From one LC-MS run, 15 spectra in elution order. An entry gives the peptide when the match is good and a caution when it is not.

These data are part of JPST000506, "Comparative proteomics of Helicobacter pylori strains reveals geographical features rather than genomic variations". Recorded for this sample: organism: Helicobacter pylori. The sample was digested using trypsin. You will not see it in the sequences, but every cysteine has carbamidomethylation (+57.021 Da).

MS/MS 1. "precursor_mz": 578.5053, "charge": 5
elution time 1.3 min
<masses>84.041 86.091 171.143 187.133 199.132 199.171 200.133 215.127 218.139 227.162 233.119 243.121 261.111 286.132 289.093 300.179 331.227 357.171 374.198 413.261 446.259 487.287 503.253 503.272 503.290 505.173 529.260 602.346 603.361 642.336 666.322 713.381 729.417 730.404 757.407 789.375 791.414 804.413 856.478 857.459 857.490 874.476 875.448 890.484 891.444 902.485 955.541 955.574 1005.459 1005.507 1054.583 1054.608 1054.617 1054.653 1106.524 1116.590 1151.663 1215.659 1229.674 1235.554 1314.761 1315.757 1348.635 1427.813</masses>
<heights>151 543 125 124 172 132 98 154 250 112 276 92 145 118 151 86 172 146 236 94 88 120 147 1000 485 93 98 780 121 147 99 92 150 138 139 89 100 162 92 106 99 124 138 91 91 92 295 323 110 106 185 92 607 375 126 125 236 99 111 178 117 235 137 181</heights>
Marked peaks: 602.346 y6 | 1054.617 b10 | 503.290 y5 | 955.541 b9 | 1151.663 b11 | 1427.813 b13 | 1235.554 y11 | 729.417 PYLILE internal | 730.404 y7 | 1348.635 y12 | 1106.524 y10 | 487.287 PYLI internal | 1005.459 y9 | 666.322 y12-NH3++ | 505.173 TDCQ internal | 713.381 y7-NH3 | 446.259 y4
Candidate: VVTLIGKDEVPYLILETDCQVGDIAK (confidence 90%)
Intensity explained: 33%
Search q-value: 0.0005

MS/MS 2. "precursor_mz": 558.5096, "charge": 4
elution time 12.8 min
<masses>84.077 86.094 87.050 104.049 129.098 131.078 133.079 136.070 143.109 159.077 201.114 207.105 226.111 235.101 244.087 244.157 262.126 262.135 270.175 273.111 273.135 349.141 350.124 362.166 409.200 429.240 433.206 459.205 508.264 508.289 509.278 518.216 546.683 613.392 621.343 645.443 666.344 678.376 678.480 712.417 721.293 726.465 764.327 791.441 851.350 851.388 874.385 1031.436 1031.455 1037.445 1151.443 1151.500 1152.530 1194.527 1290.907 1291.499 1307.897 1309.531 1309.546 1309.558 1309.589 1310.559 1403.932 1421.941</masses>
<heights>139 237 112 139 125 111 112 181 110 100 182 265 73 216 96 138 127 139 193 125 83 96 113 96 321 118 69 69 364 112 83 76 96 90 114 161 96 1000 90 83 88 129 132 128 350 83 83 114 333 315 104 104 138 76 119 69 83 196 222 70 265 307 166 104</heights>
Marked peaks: 678.376 y6 | 1031.455 b9 | 409.200 y3 | 1310.559 b11 isotope | 86.094 imm(L/I) | 1309.546 b11 | 262.135 y2 | 159.077 b2 | 1194.527 b10 | 459.205 b4
Candidate: SANWSEREAYDMLGIVFDK (confidence 90%)
Intensity explained: 28%
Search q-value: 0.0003

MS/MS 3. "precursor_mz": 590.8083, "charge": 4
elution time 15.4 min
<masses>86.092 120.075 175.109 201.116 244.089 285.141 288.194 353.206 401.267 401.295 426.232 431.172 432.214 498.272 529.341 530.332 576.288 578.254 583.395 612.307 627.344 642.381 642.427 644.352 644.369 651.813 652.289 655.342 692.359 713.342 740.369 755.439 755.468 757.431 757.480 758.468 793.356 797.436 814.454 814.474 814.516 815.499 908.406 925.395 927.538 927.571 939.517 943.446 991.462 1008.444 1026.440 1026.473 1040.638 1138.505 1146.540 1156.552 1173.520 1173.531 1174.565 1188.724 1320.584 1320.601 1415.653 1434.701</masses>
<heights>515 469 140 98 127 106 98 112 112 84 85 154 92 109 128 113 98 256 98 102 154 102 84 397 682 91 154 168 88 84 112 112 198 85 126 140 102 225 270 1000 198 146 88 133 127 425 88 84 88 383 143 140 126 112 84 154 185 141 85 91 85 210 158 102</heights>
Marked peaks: 814.474 y7 | 644.369 y5 | 927.571 y8 | 1008.444 b10-H2O | 578.254 b11-H2O++ | 797.436 y7-NH3 | 1320.601 b12 | 1415.653 b13-H2O | 652.289 b12-NH3++ | 627.344 y5-NH3 | 1173.531 b11 | 1026.473 b10 | 925.395 b9 | 1040.638 y9 | 530.332 y4 | 401.295 y3
Candidate: TNATHSNAQTFFILGINEILR (confidence 90%)
Intensity explained: 40%
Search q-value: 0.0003

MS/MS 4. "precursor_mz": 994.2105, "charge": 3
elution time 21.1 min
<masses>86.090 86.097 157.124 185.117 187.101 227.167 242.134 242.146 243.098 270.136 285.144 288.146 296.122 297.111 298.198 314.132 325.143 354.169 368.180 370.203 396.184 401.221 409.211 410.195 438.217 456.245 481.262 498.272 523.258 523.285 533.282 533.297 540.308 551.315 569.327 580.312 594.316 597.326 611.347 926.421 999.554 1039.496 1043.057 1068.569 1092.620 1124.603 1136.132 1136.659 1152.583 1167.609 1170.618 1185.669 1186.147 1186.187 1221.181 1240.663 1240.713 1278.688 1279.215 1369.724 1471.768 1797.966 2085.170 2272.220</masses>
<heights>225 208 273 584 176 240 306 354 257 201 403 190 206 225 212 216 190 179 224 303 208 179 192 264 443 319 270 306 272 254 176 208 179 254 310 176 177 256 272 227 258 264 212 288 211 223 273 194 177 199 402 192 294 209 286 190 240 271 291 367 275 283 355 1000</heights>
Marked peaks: no ion series assigned
Candidate: unknown

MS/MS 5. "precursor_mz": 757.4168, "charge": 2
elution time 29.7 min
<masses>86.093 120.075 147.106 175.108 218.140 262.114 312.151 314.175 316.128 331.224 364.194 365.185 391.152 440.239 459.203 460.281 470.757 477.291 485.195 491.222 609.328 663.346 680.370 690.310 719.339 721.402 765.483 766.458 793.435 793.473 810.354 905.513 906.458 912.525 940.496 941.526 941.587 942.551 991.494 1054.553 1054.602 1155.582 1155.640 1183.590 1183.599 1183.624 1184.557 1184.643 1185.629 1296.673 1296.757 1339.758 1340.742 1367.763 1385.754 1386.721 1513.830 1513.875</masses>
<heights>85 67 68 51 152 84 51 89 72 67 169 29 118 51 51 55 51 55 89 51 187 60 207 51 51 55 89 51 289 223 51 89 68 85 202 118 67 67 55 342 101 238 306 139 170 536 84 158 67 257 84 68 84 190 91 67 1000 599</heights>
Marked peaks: 1513.830 prec | 1054.553 b9 | 1296.673 b11 | 680.370 b6 | 609.328 b5 | 1183.599 b10 | 364.194 b3-NH3 | 1385.754 y12-NH3 | 905.513 y8 | 663.346 b6-NH3 | 460.281 y4 | 477.291 b4-NH3 | 721.402 y6 | 470.757 b8++
Candidate: [-17.0265]-QLRLDAIFNEIAK (confidence 75%); or [-17.0265]-QLRLDALFNEIAK (confidence 25%)
I/L variants: identical fragment masses.

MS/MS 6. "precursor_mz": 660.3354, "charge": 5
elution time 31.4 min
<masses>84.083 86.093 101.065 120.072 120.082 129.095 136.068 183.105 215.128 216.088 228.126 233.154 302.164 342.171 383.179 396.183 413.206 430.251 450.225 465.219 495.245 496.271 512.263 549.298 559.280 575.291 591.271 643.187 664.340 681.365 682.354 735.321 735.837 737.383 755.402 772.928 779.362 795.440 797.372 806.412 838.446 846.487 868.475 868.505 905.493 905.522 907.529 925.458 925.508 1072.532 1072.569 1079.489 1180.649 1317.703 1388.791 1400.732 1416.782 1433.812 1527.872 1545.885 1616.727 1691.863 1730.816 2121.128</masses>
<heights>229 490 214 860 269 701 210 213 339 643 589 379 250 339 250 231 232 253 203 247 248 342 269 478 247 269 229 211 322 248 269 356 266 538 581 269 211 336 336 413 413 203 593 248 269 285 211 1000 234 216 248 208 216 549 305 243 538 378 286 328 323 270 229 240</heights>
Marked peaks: 925.458 y8-H2O | 868.475 b8 | 755.402 b7 | 1317.703 b12 | 1416.782 b13 | 737.383 b7-H2O | 838.446 b23+++ | 342.171 b3 | 1388.791 a13 | 120.082 imm(F) | 772.928 b14++ | 2121.128 b19 | 413.206 b4 | 396.183 b4-NH3
Candidate: LNNAVKDIKSSFVQFLTNTFSTGSYQLM[+15.9949]K (confidence 60%)

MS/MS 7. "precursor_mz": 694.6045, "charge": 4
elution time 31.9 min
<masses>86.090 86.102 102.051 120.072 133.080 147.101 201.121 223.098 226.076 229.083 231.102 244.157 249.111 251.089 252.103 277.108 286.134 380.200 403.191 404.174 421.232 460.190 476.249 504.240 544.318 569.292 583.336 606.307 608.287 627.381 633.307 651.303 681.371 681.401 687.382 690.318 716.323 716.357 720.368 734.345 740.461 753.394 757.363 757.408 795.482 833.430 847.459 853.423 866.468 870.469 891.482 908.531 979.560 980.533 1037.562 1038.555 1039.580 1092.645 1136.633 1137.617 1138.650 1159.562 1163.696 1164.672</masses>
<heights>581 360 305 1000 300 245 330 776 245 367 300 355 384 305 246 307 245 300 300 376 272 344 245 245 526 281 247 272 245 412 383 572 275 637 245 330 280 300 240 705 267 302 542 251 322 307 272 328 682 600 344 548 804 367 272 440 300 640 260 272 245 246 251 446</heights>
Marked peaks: 979.560 y8 | 734.345 b7-H2O | 866.468 y7 | 1092.645 y9 | 651.303 b6 | 544.318 y4 | 633.307 b6-H2O | 403.191 PTGF internal | 681.371 y5 | 476.249 a5 | 504.240 b5 | 687.382 y12-NH3++
Candidate: TPTGFFTLEFENNLALLNAHHFLK selected as M+1 (confidence 65%)

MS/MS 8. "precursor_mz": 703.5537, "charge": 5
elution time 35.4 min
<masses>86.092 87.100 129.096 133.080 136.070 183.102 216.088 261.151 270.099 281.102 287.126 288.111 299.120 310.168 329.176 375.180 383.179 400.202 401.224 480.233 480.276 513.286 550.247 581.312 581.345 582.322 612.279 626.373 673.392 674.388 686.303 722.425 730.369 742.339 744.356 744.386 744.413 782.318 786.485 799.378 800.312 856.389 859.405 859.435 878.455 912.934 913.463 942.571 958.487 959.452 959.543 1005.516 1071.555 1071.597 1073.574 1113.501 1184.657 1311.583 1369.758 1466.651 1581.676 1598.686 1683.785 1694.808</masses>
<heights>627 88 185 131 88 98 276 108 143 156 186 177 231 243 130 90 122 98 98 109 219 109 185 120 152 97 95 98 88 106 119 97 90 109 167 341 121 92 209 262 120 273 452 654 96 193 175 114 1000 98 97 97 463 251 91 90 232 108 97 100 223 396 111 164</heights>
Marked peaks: no ion series assigned
Candidate: unassigned

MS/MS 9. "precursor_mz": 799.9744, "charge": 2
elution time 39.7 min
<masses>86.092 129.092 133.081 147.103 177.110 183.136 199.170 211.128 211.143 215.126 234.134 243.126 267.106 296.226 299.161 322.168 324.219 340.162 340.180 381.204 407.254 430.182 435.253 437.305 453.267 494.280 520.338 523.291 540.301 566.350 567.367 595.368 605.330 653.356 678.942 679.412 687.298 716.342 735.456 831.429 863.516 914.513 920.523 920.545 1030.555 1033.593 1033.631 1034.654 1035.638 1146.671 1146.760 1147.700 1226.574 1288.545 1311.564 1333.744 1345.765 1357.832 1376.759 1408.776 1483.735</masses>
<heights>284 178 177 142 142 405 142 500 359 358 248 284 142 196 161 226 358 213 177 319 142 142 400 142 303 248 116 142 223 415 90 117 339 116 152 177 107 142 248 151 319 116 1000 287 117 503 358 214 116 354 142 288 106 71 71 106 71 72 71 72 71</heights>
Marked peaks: 920.523 y8 | 1033.593 y9 | 566.350 b5 | 435.253 b4-H2O | 1146.671 y10 | 605.330 y5-NH3 | 381.204 y3 | 863.516 y7 | 453.267 b4 | 735.456 y13++ | 322.168 b3-H2O | 340.180 b3 | 437.305 LPLI internal
Candidate: ELPLILGQLQIFSK (confidence 90%)
Intensity explained: 35%
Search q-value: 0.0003

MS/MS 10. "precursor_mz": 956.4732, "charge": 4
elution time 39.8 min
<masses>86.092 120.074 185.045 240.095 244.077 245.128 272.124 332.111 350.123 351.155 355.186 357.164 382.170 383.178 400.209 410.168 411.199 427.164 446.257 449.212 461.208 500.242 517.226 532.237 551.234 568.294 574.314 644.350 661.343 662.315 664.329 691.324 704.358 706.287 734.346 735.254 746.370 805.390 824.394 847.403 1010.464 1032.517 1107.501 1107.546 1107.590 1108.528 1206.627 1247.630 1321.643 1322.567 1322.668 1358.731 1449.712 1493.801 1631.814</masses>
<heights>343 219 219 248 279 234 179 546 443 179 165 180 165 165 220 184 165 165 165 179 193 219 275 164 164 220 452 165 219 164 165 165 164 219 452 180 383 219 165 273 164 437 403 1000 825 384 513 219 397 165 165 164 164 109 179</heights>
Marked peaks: 574.314 y6 | 734.346 y7 | 1032.517 y10 | 746.370 y14++ | 1247.630 y12 | 446.257 y4
Candidate: HFNEQVGKLPSVSFSVISM[+15.9949]DLPFSQGQICGAEGIK (confidence 60%)

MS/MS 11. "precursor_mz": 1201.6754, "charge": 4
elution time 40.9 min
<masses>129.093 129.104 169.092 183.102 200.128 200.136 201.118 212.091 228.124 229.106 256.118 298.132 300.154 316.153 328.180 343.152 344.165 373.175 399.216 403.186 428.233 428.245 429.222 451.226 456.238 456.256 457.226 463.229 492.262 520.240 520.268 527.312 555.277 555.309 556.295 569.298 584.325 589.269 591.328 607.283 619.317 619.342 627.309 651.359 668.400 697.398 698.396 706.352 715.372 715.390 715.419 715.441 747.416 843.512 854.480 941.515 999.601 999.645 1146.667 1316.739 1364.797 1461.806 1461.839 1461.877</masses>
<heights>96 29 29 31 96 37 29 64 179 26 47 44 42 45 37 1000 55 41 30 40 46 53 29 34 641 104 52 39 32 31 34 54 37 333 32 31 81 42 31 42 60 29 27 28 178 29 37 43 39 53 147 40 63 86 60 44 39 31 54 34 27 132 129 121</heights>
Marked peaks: no ion series assigned
Candidate: none found

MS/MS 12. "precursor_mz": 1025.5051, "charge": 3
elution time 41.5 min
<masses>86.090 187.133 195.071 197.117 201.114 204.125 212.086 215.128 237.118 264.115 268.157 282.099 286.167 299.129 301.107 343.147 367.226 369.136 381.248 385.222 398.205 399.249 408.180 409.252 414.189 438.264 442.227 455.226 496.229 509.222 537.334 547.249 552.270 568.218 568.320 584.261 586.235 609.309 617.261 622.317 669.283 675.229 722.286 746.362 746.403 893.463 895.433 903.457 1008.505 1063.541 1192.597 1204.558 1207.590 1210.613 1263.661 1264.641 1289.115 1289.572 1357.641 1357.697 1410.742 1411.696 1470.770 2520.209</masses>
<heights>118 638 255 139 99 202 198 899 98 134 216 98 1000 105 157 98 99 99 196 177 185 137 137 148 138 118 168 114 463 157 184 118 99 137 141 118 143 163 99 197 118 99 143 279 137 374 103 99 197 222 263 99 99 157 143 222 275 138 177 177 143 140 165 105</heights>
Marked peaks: no ion series assigned
Candidate: unknown

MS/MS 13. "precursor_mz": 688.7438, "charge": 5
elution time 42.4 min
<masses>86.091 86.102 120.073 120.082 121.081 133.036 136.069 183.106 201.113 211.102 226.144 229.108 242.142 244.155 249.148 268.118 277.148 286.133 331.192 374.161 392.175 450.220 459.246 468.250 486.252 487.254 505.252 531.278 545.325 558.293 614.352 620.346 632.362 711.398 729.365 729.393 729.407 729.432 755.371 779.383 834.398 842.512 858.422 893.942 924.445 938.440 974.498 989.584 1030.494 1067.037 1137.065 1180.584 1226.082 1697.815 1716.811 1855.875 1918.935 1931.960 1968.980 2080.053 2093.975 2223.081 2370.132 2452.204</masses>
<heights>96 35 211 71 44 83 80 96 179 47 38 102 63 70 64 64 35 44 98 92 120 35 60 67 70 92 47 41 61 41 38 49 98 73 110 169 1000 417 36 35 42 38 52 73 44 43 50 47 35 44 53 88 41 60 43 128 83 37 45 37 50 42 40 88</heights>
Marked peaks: 729.407 y7 | 1855.875 y18-H2O | 392.175 b3 | 331.192 y3 | 632.362 y6 | 487.254 b4-H2O | 711.398 y7-H2O | 120.082 imm(F) | 486.252 PSTLS internal | 545.325 y5 | 1137.065 b22-H2O++ | 989.584 y9 | 1067.037 b20++ | 558.293 b5-H2O | 1226.082 b23++ | 614.352 y6-H2O | 842.512 y8
Candidate: EVYIAGILQHIEEAGIHSGDSACFIPSTLSPK (confidence 90%)
Intensity explained: 38%
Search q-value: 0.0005
Taxon: Helicobacter pylori

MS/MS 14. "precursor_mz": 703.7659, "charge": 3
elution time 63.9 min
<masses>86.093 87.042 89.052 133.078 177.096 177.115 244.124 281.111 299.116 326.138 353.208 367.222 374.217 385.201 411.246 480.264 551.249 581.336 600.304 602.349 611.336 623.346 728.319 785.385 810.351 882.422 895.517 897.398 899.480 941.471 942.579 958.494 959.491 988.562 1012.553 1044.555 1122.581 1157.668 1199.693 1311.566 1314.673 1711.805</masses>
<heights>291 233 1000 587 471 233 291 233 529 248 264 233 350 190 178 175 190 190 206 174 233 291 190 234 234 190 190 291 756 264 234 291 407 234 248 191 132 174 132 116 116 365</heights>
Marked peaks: no ion series assigned
Candidate: unknown

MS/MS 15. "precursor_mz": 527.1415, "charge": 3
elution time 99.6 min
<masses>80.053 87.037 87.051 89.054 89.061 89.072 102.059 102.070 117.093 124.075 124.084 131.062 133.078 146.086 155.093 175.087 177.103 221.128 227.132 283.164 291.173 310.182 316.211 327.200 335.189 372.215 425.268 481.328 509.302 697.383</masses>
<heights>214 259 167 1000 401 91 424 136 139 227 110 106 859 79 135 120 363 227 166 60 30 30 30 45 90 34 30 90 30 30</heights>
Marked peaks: no ion series assigned
Candidate: no confident match